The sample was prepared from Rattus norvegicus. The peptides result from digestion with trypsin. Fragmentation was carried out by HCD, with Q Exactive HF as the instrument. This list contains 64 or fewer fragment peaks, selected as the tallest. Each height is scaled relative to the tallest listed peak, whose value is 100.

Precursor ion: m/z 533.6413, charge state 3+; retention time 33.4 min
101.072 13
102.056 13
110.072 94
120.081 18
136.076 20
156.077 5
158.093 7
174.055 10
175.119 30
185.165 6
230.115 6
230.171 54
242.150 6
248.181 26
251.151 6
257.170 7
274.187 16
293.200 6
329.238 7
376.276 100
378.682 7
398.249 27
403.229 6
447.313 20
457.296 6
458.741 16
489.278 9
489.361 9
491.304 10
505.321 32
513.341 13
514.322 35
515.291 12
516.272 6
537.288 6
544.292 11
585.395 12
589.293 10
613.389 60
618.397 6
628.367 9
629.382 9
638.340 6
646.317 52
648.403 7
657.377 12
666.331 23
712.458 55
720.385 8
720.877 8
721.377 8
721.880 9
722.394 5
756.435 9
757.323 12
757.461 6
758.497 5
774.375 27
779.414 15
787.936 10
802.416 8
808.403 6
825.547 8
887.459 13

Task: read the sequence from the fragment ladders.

The precursor has m/z 533.6413 and charge 3+, which gives a neutral mass of 1597.902 Da.

y ions: C-terminus first, starting mass water plus a proton (19.018):
y1 175.119: +156.101 = R
y2 274.187: +99.068 = V
y3 403.229: +129.042 = E
y? 589.293: +186.064 = a gap consistent with W, or A + D, or E + G
y? 646.317: +57.024 = G
y? 774.375: +128.058 = Q
y? 887.459: +113.084 = L/I
Interval from the last y ion to the full peptide (MH+): 711.45 = an unresolved gap

The b ladder begins at 1.007 (a proton) and is read from the N-terminus:
b1 329.238: +328.231 = V with the terminal +229.16
b2 457.296: +128.058 = Q
b3 514.322: +57.026 = G
b4 613.389: +99.067 = V
b5 712.458: +99.069 = V
b6 825.547: +113.089 = L/I

What the steps support is (+229.16)-VQGVVLQG[gap 186.064]EVR; they leave the rest open. Any L could be I.

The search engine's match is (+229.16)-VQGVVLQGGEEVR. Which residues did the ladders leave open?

186.064: GE, 186.064 by calculation
Total: 1597.899 Da calculated, 1597.902 Da from the precursor.

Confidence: 0.99
Fragment ions: 175.12: y(1), 274.19: y(2), 403.23: y(3), 589.29: y(5), 646.32: y(6), 774.38: y(7), 887.46: y(8), 329.24: b(1), 457.30: b(2), 514.32: b(3), 613.39: b(4), 712.46: b(5), 825.55: b(6), 158.09: y(1)-NH3, 378.68: y(7)-H2O^2, 585.40: a(4), 101.07: Q immonium, 102.06: E immonium, 230.17: whole tag